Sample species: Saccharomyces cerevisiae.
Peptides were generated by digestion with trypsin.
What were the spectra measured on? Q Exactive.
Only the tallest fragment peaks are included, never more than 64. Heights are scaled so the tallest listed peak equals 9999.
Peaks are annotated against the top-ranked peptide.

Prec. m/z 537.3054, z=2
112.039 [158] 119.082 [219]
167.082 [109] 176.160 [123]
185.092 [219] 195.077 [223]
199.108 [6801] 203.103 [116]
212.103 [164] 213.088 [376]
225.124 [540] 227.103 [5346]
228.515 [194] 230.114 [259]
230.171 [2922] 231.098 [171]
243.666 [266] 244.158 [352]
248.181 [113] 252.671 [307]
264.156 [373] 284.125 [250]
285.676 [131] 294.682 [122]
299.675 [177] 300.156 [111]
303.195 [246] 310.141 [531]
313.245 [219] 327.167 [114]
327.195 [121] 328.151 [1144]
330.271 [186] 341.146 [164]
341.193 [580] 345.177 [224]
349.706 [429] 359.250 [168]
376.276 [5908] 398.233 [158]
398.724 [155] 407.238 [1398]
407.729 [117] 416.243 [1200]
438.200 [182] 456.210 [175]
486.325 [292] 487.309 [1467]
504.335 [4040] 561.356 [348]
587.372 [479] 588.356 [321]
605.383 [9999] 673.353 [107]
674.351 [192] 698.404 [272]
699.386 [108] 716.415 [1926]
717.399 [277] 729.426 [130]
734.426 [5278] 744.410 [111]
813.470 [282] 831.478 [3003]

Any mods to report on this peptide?
Yes, it bears acetylation on the N-terminus and a TMT 6/10/11-plex tag on K7.

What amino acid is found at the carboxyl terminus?
Lysine, i.e. K.

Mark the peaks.
int(PE-28) 199.108
int(ET-28) 203.103
int(TQ-18) 212.103
int(ET-18) 213.088
b2-18 225.124
int(PE) 227.103
int(TQ) 230.114
tag ion 230.171
int(ET) 231.098
int(PET-18) 310.141
int(PET) 328.151
y1-17 359.250
y1 376.276
y5-18(2+) 407.238
y5-17(2+) 407.729
y5(2+) 416.243
int(PETQ) 456.210
y2-18 486.325
y2-17 487.309
y2 504.335
y3-18 587.372
y3-17 588.356
y3 605.383
y4-18 716.415
y4-17 717.399
y4 734.426
y5-18 813.470
y5 831.478

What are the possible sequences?
[+42.0106]-SIPETQK[+229.1629] (confidence 0.99)

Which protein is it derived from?
Alcohol dehydrogenase 2 (ADH2, P00331), residues 2 to 8; the same sequence is also encoded elsewhere (other genes: 1).

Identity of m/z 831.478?
m/z 831.478 corresponds to y5, i.e. the last 5 residues (PETQK), charge 1+.

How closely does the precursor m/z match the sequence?
Error -0.4 ppm vs. calculated m/z 537.3056.

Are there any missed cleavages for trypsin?
No, none.